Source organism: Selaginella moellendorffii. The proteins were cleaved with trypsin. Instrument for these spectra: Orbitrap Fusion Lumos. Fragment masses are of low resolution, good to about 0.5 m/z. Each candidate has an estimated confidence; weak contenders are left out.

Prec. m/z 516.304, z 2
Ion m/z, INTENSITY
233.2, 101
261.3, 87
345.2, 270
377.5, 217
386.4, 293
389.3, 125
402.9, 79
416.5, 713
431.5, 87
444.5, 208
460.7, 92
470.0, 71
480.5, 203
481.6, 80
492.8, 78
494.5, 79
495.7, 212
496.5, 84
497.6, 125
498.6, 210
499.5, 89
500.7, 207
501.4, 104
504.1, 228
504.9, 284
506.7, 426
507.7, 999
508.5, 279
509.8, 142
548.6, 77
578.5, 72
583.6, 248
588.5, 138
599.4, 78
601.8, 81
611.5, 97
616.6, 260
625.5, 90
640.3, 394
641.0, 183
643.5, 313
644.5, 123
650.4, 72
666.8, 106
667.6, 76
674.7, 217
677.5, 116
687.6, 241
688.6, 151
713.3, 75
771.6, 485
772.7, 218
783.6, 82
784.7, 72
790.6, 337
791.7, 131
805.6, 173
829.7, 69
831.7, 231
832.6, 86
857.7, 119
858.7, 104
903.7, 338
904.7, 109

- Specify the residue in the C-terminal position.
  Arginine [R].

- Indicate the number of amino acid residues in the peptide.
  9 residues long.

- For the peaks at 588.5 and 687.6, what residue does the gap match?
  The gap is 99.1, which matches valine (V), residue mass 99.1.

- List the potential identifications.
  FIQQAVGLR, good

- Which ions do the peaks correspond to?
    233.2 a2
  261.3 b2
  345.2 y3
  386.4 y7++
  389.3 b3
  444.5 y4
  507.7 prec-H2O++
  588.5 b5
  643.5 y6
  644.5 y6 isotope
  687.6 b6
  771.6 y7
  772.7 y7 isotope
  829.7 a8
  857.7 b8

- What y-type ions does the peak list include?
  y3, y4, y6 and y7.

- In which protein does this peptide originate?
  Protein translocase subunit SecA (SELMODRAFT_160951, D8T4L7), residues 827 to 835 (not unique: other genes encoding it, 1).